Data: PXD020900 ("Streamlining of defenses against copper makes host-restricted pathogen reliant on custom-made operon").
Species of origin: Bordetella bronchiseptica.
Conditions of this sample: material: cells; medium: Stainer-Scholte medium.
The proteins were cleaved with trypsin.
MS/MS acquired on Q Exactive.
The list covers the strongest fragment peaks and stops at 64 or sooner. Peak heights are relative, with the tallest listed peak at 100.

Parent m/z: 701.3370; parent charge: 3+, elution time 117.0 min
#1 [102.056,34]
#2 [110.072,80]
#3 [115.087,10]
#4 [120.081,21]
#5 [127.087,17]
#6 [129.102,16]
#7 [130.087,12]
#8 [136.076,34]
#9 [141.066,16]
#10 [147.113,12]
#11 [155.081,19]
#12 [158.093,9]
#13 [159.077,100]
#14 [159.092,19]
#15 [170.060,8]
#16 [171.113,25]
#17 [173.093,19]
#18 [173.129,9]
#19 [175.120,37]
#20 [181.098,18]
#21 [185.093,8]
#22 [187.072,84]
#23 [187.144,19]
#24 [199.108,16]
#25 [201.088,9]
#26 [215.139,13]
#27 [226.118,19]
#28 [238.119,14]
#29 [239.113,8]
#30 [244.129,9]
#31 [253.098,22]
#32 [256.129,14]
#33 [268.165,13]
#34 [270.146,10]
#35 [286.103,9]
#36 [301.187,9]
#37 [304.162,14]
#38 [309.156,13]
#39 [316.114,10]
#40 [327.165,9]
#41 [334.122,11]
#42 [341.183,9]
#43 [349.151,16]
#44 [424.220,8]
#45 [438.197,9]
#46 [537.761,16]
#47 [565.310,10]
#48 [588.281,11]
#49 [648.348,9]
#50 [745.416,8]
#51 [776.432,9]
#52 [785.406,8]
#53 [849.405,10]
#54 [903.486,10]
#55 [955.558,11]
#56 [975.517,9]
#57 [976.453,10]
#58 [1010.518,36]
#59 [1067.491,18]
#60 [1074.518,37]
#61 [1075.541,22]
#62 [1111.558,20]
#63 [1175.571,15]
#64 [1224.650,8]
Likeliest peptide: DAEGPTAATITPQHM(+15.99)LYNR [strong]
Modifications: oxidation on M15
Formula: C89H140N26O31S
Precursor mass error: -0.3 ppm
Intensity explained: 55%
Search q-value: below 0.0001
From protein: Dihydroorotase (pyrC_1, A0ABR4RA42)
Position in protein: 196-214
Residues the ladder does not order: D1-A2, G4-I10, P12-Q13, H14-M15, L16-N18
Peak labels:
* 175.120 = y1
* 565.310 = y4
* 849.405 = y6
* 1074.518 = y8
* 537.761 = y8++
* 1175.571 = y9
* 588.281 = y9++
* 187.072 = b2
* 316.114 = b3
* 158.093 = y1-NH3
* 648.348 = y5-CH4SO
* 785.406 = y6-CH4SO
* 1010.518 = y8-CH4SO
* 1224.650 = y10-CH4SO
* 159.077 = a2
* 226.118 = internal TAA-H2O
* 238.119 = internal GPT-H2O
* 244.129 = internal TAA
* 256.129 = internal GPT
* 270.146 = internal PTA
* 309.156 = internal TPQ-H2O
* 327.165 = internal TPQ
* 341.183 = internal PTAA
* 102.056 = imm. E
* 110.072 = imm. H
* 136.076 = imm. Y